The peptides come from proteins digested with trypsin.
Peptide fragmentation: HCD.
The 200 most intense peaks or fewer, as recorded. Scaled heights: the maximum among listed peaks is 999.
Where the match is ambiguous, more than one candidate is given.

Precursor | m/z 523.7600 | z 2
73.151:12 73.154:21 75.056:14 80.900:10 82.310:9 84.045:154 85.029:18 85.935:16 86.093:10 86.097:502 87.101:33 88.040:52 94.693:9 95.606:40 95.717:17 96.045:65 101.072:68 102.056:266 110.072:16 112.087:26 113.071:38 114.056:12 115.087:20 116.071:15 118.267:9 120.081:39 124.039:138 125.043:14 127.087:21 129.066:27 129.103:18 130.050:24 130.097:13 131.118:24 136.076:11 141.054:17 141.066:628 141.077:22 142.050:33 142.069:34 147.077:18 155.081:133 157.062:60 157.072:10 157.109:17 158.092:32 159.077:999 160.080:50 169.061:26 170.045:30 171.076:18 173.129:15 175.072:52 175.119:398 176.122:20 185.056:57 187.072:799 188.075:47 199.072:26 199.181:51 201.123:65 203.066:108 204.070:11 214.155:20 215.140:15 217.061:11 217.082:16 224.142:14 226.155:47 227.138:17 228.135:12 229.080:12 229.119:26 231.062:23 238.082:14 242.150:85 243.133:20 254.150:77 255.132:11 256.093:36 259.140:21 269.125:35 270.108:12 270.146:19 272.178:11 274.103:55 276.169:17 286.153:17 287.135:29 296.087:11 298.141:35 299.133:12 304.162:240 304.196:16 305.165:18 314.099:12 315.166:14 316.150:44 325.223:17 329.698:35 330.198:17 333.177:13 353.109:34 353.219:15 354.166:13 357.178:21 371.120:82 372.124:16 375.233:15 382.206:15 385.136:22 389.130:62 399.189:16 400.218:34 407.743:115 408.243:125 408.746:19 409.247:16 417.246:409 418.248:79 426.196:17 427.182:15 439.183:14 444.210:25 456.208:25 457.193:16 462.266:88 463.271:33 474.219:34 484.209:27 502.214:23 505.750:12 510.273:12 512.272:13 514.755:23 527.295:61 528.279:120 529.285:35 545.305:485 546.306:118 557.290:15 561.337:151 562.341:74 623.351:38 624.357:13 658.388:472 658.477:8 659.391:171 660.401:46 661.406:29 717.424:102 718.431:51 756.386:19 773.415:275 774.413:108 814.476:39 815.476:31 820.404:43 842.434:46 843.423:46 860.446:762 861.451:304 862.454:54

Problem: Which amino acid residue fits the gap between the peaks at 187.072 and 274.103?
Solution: Gap 87.031: serine (S), residue mass 87.032.

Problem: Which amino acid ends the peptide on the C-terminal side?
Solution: R = arginine.

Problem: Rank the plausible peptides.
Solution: GESDLQLER
Chance of being right: 99%

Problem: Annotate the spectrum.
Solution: 84.045 E-H2O immonium, 86.097 L/I immonium, 87.101 L/I immonium isotope, 88.040 D immonium, 101.072 Q immonium, 102.056 E immonium, 112.087 R-NH3 immonium, 157.109 y1-H2O, 158.092 y1-NH3, 159.077 a2, 160.080 a2 isotope, 169.061 b2-H2O, 175.072 internal SD-CO, 175.119 y1, 176.122 y1 isotope, 185.056 internal SD-H2O, 187.072 b2, 188.075 b2 isotope, 199.072 internal ES-H2O, 201.123 internal DL-CO, 203.066 internal SD, 204.070 internal SD isotope, 214.155 internal LQ-CO, 215.140 internal LE-CO, 217.082 internal ES, 229.119 internal DL, 242.150 internal LQ, 243.133 internal LE, 256.093 b3-H2O, 274.103 b3, 286.153 y2-H2O, 287.135 y2-NH3, 298.141 internal SDL-H2O, 304.162 y2, 305.165 y2 isotope, 316.150 internal SDL, 329.698 y5++, 330.198 y5++ isotope, 357.178 internal DLQ, 371.120 b4-H2O, 372.124 b4-H2O isotope, 389.130 b4, 400.218 y3-NH3, 417.246 y3, 418.248 y3 isotope, 444.210 internal SDLQ, 474.219 a5, 484.209 b5-H2O, 502.214 b5, 514.755 p-H2O++, 527.295 y4-H2O, 528.279 y4-NH3, 529.285 y4-NH3 isotope, 545.305 y4, 546.306 y4 isotope, 658.388 y5, 659.391 y5 isotope, 756.386 y6-NH3, 773.415 y6, 774.413 y6 isotope, 842.434 y7-H2O, 843.423 y7-NH3, 860.446 y7, 861.451 y7 isotope, 862.454 y7 2nd isotope
Probably co-isolated: DDPGVVSVTR [z=2] - 231.062 b2, 276.169 y2, 375.233 y3, 385.136 b4, 462.266 y4, 561.337 y5, 660.401 y6, 717.424 y7, 814.476 y8